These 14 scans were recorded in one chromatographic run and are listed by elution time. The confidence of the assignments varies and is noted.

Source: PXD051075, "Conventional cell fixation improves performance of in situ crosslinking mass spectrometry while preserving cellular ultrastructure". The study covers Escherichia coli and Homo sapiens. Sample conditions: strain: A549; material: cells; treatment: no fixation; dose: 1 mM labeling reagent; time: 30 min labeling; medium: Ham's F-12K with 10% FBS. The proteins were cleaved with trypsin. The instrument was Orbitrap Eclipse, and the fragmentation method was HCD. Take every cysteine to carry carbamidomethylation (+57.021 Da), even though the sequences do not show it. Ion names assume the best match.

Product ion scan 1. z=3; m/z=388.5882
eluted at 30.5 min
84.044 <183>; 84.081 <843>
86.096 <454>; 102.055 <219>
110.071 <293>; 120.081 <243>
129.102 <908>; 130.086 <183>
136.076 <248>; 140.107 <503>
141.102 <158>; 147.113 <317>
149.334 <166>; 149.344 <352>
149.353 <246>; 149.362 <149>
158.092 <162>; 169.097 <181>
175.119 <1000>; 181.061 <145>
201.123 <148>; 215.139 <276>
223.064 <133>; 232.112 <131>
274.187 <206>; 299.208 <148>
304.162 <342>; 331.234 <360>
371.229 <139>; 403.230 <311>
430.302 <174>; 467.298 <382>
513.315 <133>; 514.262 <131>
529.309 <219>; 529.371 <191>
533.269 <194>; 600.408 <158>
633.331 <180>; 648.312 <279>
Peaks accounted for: y1 = 147.113; y2 = 331.234; y3 = 430.302; y4 = 529.371; y5 = 600.408; b3 = 299.208; b5 = 467.298; y1-18 = 129.102; y1-17 = 130.086; b3-18(2+) = 141.102; K-17 immonium = 84.081
Top hit: KVAPAPAVVK[Propionyl]K (confidence 90%)
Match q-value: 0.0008 | Protein match: Large ribosomal subunit protein eL8 (RPL7A, P62424) | Protein positions: 11-21 | Order taken from the database: K1-A3, P4-A5

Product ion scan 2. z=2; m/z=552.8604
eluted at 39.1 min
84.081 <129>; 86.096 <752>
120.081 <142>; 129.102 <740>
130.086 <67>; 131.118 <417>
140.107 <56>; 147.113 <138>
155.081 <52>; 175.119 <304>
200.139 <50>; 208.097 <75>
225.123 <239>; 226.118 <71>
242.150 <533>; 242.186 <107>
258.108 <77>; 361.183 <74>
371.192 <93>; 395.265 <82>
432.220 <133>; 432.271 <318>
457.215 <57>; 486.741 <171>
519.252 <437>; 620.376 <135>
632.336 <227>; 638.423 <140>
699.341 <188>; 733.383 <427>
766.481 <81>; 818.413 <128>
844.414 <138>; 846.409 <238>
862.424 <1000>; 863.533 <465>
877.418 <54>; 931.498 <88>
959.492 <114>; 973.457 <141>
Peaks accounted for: y1 = 147.113; y5 = 638.423; y7 = 766.481; y8 = 863.533; y8(2+) = 432.271; b2 = 242.186; y1-18 = 129.102; y1-17 = 130.086; int PGA = 226.118; int PLK[Propionyl] = 395.265; int PGAPLK[Propionyl] = 620.376; K-17 immonium = 84.081; L/I immonium = 86.096
Top hit: LKPGAPLK[Propionyl]PK (confidence 30%) or another sequence or form (confidence 70%)

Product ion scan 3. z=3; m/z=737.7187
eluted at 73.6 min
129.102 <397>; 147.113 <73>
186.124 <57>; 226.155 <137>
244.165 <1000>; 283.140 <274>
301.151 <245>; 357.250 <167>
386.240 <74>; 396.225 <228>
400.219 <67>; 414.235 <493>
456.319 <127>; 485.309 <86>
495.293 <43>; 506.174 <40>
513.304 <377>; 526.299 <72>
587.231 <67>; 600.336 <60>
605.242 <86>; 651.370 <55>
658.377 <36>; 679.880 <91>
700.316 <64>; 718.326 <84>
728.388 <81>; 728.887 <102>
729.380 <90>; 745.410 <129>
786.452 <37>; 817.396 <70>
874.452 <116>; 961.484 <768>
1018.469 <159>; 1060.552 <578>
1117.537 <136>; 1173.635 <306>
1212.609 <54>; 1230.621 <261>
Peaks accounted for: y1 = 147.113; y2 = 244.165; y5 = 526.299; y7 = 786.452; y10(2+) = 600.336; y1-18 = 129.102; y2-18 = 226.155
Top hit: SQHSGNAQVTQTK[Propionyl]FLPNAPK picked at isotope +2 (confidence 40%) or another sequence or form (confidence 60%)

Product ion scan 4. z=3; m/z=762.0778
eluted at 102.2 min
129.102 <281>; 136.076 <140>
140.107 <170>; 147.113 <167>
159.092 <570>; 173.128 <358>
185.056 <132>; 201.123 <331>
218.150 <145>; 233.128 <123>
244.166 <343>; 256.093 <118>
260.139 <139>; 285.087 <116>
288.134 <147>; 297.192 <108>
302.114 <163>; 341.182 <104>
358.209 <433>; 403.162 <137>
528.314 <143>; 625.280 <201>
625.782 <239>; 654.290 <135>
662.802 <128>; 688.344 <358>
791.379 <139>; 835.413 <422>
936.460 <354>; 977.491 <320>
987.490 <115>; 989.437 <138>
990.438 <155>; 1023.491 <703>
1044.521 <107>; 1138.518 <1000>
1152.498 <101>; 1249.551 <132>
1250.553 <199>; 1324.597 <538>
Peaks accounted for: y1 = 147.113; y2 = 218.150; y9 = 977.491; y1-18 = 129.102; y2-17 = 201.123; y7-18 = 791.379
Top hit: GPGLEK[Propionyl]TGVAVNKPAEFTVDAK (confidence 35%) or another sequence or form (confidence 65%)

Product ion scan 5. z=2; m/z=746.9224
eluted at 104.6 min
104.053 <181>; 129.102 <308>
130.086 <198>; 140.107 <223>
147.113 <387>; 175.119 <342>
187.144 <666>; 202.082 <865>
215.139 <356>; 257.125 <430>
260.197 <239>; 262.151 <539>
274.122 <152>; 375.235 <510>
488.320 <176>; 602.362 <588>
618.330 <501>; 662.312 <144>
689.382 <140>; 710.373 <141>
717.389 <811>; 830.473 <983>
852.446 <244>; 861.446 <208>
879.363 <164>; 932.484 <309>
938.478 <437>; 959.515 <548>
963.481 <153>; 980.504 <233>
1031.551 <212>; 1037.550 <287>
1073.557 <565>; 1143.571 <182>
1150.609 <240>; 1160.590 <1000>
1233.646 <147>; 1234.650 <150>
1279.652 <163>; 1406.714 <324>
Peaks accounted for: y1 = 147.113; y2 = 260.197; b6 = 861.446; b7 = 932.484; b8 = 1031.551; b10 = 1233.646; y1-18 = 129.102; y1-17 = 130.086; b10 13C = 1234.650
Top hit: RDYLK[Propionyl]EAVTTLK (confidence 35%) or another sequence or form (confidence 65%)

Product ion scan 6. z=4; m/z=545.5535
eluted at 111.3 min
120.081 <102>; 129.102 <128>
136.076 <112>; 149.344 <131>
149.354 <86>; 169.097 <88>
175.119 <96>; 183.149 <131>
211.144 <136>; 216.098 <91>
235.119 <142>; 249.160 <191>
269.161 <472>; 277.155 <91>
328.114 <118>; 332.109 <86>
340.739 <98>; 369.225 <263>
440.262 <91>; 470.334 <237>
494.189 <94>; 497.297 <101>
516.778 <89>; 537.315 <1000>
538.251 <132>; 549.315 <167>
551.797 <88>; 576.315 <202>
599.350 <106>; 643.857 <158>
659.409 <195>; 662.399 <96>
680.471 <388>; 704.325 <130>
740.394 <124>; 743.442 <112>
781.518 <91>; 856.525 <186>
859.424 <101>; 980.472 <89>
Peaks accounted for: y1 = 175.119; y9(2+) = 551.797; y11(2+) = 643.857; b6 = 549.315; b7 = 662.399
Top hit: HLAGLGLTEAIDK[Propionyl]NKADLSR picked at isotope +1 (confidence 25%) or HLAGLGLTEAIDKNK[Propionyl]ADLSR picked at isotope +1 (confidence 15%) or another sequence or form (confidence 60%)

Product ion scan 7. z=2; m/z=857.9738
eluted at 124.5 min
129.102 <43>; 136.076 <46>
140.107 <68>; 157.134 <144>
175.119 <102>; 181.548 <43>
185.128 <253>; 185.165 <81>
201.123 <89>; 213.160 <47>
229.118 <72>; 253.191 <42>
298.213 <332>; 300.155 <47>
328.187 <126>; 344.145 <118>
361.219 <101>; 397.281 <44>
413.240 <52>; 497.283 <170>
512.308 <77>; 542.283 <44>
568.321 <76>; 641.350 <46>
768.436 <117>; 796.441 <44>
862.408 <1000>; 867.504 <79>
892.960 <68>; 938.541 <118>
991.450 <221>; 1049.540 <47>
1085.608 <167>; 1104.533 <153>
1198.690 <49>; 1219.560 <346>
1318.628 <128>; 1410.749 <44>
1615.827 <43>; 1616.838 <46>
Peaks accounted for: y1 = 175.119; y3 = 361.219; b5 = 641.350
Top hit: DELVK[Propionyl]LIADMGISVR (confidence 30%) or TPQAVALSSKSGLSRGR (confidence 5%) or another sequence or form (confidence 65%)

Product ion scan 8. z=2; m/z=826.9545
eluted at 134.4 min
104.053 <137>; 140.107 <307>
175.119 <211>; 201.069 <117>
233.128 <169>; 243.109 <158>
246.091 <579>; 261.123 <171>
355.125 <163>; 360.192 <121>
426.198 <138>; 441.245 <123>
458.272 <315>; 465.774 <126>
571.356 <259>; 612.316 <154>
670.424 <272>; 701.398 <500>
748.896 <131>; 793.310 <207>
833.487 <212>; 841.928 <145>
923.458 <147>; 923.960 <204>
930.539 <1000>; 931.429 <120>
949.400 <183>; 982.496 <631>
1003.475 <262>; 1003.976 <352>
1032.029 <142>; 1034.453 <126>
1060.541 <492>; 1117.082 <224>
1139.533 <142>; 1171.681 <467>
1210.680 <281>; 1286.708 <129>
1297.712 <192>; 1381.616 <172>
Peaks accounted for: y6 = 701.398; y10 = 1210.680; y11 = 1297.712; b2 = 243.109; b4-17 = 426.198
Top hit: QNISPDK[Propionyl]IPWSALK (confidence 40%) or another sequence or form (confidence 60%)

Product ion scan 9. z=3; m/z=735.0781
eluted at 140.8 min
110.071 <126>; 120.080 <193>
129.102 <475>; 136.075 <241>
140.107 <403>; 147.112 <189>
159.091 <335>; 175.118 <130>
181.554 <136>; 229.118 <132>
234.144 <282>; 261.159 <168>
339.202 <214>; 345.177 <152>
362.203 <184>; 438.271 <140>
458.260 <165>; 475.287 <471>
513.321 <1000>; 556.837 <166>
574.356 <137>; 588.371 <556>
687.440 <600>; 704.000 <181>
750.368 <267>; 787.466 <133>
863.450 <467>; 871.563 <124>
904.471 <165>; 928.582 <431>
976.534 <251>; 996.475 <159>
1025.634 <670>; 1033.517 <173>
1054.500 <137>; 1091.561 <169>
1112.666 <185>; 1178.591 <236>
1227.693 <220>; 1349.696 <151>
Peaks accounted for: y1 = 147.112; y2 = 234.144; y3 = 362.203; y4 = 475.287; y5 = 588.371; y6 = 687.440; y7 = 871.563; y8 = 928.582; y9 = 1025.634; y9(2+) = 513.321; y10 = 1112.666; y10(2+) = 556.837; y11 = 1227.693; b4 = 458.260; b6 = 750.368; b7 = 863.450; b8 = 976.534; b9 = 1091.561; b10 = 1178.591; y1-18 = 129.102; y3-17 = 345.177; int EV = 229.118; int PGK[Propionyl] = 339.202; int PGK[Propionyl]V = 438.271; Y immonium = 136.075
Top hit: TKEVYELLDSPGK[Propionyl]VLLQSK (confidence 90%)
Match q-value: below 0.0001 | Protein match: Bifunctional phosphoribosylaminoimidazole carboxylase/phosphoribosylaminoimidazole succinocarboxamide synthetase (PAICS, P22234) | Protein positions: 18-36 | Order taken from the database: T1-V4, Y5-E6

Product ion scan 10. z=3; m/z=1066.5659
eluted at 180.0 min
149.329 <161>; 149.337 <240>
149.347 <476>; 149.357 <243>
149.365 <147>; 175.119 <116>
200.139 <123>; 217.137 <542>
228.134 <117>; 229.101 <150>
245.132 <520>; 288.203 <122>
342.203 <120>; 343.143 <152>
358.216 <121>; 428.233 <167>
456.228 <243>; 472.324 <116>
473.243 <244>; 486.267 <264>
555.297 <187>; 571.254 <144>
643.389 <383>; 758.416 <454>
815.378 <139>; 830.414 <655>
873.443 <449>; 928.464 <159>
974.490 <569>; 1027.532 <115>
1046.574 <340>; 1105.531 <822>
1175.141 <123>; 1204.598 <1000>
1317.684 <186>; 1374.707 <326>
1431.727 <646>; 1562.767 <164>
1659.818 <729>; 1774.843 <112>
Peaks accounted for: -
Top hit: not identified

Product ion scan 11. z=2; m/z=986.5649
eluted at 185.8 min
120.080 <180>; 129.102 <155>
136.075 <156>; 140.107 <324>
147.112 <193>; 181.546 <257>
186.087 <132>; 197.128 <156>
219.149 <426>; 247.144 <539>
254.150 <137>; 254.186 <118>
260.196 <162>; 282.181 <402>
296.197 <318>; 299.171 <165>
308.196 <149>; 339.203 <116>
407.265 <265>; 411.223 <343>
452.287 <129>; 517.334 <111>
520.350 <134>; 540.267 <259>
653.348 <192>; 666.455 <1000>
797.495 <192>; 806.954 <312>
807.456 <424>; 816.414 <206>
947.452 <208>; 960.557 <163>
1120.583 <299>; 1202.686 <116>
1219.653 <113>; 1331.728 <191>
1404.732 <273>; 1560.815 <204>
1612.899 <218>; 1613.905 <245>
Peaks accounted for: y1 = 147.112; y2 = 260.196; y6 = 666.455; y7 = 797.495; y8 = 960.557; y10 = 1202.686; y11 = 1331.728; y13 = 1612.899; y13(2+) = 806.954; b2 = 247.144; y1-18 = 129.102; a2 = 219.149; int PPL = 308.196; int PPLV = 407.265; int PK[Propionyl]E = 411.223; int PPLVI = 520.350; int PK[Propionyl]EE = 540.267; int PK[Propionyl]EEL = 653.348; int PK[Propionyl]EELY = 816.414; F immonium = 120.080; Y immonium = 136.075; y13(2+) 13C = 807.456; y13 13C = 1613.905
Top hit: VFLPK[Propionyl]EELYMPPLVIK (confidence 90%)
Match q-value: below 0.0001 | Protein match: Myoferlin (MYOF, Q9NZM1) | Protein positions: 1361-1376 | Order taken from the database: V1-F2, P4-K5, E7-L8, P11-V14

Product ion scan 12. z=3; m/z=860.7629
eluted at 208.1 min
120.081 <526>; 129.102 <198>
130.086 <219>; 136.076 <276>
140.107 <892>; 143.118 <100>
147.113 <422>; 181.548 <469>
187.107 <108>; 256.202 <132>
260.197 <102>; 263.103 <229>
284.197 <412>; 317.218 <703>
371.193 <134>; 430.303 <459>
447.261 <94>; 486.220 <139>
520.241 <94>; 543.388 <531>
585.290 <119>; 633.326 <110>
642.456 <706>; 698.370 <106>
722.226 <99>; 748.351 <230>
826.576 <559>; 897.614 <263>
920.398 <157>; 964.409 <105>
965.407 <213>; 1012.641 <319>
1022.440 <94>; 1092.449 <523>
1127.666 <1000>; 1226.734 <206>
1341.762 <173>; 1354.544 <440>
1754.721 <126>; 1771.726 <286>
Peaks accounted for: y1 = 147.113; y2 = 260.197; y3 = 317.218; y4 = 430.303; y5 = 543.388; y6 = 642.456; y7 = 826.576; y8 = 897.614; y9 = 1012.641; y10 = 1127.666; y11 = 1226.734; y12 = 1341.762; b3 = 284.197; b4 = 447.261; b6 = 633.326; b7 = 748.351; b9 = 920.398; b11 = 1092.449; b13 = 1354.544; y1-18 = 129.102; y1-17 = 130.086; a2 = 143.118; a3 = 256.202; int DF = 263.103; int DAK[Propionyl] = 371.193; int DDAK[Propionyl] = 486.220; F immonium = 120.081; Y immonium = 136.076
Top hit: LGIYDADGDGDFDVDDAK[Propionyl]VLLGLK (confidence 90%)
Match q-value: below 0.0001 | Protein match: Aspartyl/asparaginyl beta-hydroxylase (ASPH, Q12797) | Protein positions: 87-110 | Order taken from the database: L1-I3, D5-A6, G8-D9, G10-D11

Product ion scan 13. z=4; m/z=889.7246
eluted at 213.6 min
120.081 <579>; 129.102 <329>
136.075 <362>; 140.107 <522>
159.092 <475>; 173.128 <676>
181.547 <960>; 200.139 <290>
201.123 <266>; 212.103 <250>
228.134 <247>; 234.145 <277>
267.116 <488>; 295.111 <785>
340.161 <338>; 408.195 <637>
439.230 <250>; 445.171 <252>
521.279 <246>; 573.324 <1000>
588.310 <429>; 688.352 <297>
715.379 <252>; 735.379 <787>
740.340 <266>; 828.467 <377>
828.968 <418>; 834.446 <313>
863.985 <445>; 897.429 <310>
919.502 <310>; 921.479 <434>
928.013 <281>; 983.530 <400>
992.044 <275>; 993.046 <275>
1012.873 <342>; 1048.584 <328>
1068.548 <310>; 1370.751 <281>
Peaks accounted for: y5 = 573.324; y6 = 688.352; y12 = 1370.751; y14(2+) = 828.467; y15(2+) = 863.985; y16(2+) = 928.013; y17(2+) = 992.044; y18(2+) = 1048.584; b2 = 295.111; b3 = 408.195; b4 = 521.279; y1-18 = 129.102; y16-17(2+) = 919.502; y17-17(2+) = 983.530; a2 = 267.116; int SI-28 = 173.128; int QV-28 = 200.139; int SI = 201.123; int PN = 212.103; int QV = 228.134; int PNQ = 340.161; int PNQV = 439.230; int PNQVWD = 740.340; Y immonium = 136.075; W immonium = 159.092; y14(2+) 13C = 828.968
Top hit: YMLLPNQVWDSIIQQATK[Propionyl]NVDILKDPETVK (confidence 40%) or another sequence or form (confidence 60%)

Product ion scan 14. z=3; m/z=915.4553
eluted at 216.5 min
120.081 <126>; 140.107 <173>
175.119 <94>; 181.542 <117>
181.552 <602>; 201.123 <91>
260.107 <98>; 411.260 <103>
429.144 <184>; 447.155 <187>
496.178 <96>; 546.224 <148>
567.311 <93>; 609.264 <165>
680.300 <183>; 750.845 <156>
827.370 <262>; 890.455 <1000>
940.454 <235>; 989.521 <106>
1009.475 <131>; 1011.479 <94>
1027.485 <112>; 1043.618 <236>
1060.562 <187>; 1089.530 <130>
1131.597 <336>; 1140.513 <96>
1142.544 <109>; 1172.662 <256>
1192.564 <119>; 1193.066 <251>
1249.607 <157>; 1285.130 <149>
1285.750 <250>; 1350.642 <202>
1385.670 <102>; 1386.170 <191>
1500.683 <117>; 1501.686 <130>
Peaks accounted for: y1 = 175.119; y8 = 890.455; y9 = 989.521; y10 = 1060.562; y11 = 1131.597; b4 = 496.178; b5 = 609.264; b6 = 680.300; b7 = 827.370; b8 = 940.454; b9 = 1027.485; b13 = 1500.683; b13(2+) = 750.845; b9-18 = 1009.475; b10-18 = 1140.513; b21-17(2+) = 1089.530; int LS = 201.123; F immonium = 120.081; b13 13C = 1501.686
Top hit: HS[Formyl]QDLAFLSMLNDIAAVPATAMPFR (confidence 45%) or [Formyl]-HSQDLAFLSMLNDIAAVPATAMPFR (confidence 40%) or another sequence or form (confidence 15%)
Protein match: Fatty acid synthase (FASN, P49327) | Protein positions: 444-468